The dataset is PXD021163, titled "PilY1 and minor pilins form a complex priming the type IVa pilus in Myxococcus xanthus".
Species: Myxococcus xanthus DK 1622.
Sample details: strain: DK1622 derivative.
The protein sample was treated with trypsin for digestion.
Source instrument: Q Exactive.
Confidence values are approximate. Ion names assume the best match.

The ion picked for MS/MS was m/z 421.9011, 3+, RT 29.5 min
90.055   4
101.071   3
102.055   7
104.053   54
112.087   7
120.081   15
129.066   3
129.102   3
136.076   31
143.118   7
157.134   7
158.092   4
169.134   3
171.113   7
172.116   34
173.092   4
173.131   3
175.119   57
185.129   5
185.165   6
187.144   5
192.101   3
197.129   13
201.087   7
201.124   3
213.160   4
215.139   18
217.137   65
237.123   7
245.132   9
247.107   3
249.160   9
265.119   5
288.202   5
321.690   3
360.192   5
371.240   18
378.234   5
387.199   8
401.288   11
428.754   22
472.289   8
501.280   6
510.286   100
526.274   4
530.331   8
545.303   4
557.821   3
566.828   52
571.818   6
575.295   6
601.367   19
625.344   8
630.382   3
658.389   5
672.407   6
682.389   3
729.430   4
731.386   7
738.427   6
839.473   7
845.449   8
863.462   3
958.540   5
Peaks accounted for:
- y_1 +R, 175.119
- y_3 +PD, 387.199
- y_5 2+ +VR, 321.690
- y_6 2+ +L, 378.234
- y_7 2+ +T, 428.754
- y_8 2+ +Y, 510.286
- y_9 2+ +L, 566.828
- b_2 +ML, 245.132
- y_1-NH3, 158.092
- y_4-NH3, 526.274
- y_5-NH3, 625.344
- y_6-NH3, 738.427
- y_7-NH3, 839.473
- y_8-H2O 2+, 501.280
- y_9-H2O 2+, 557.821
- a_2, 217.137
- internal-LV-CO, 185.165
- internal-TL-CO, 187.144
- internal-TL-H2O, 197.129
- internal-LV, 213.160
- internal-TL, 215.139
- internal-YT-CO, 237.123
- internal-YT-H2O, 247.107
- internal-YT, 265.119
- immonium M, 104.053
- immonium R-NH3, 112.087
- immonium Y, 136.076
Potential peptides:
#1 MLYTLVRPDR 99%
Modifications: none | Formula: C56H94N16O15S | Precursor mass error: +0.7 ppm | Explained intensity: 66% | Cleavages seen: 7 of 9 | Protein: Sodium ABC tranporter ATP-binding protein NatA (natA, Q1CXC9) | Measured neutral mass: 1262.681 Da